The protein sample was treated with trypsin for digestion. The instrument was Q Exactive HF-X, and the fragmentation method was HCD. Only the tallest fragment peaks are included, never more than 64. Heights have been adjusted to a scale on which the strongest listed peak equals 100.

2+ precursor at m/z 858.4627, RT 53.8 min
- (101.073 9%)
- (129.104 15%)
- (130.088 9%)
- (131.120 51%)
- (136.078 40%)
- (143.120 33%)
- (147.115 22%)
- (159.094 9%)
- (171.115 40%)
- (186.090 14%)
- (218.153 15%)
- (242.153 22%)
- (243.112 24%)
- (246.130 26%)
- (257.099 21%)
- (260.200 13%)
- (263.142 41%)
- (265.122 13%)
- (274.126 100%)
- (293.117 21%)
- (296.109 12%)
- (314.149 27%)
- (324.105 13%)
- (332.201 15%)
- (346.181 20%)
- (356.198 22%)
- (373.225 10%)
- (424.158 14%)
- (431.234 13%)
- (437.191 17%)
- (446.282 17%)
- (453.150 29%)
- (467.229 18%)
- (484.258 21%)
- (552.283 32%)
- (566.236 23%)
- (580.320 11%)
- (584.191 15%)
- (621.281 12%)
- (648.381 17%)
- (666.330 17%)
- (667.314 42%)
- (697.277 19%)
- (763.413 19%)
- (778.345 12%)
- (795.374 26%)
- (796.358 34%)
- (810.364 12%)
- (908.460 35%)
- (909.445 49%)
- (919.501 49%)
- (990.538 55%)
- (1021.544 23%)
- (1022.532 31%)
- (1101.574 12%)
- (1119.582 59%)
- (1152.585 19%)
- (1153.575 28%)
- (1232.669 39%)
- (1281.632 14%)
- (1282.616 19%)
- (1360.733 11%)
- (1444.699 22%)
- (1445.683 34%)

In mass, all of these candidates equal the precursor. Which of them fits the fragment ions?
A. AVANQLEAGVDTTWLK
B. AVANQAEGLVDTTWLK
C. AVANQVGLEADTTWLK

Answer: A
How many b and y ions match? 14 for A, 11 for B and 11 for C.

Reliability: 0.99
Fragment matches: immonium Q 101.073; y1-18 129.104; y1-17 130.088; a2 143.120; y1 147.115; immonium W 159.094; b2 171.115; b3 242.153; y2 260.200; internal ANQ 314.149; b4 356.198; y3 446.282; b5-17 467.229; b5 484.258; b6-17 580.320; y5 648.381; y6 763.413; y8 919.501; y9 990.538; y10-18 1101.574; y10 1119.582; y11 1232.669; y12 1360.733
Probable co-eluting peptide: LC(cam)YEMLLENGYNAK, charge 2, m/z 859.41; its peaks: y2 218.153; b2 274.126; b3 437.191; y5 552.283; b4 566.236; y6 666.330; b5 697.277; y7 795.374; b6 810.364; y8 908.460; y9 1021.544; y10 1152.585; y11 1281.632; y12 1444.699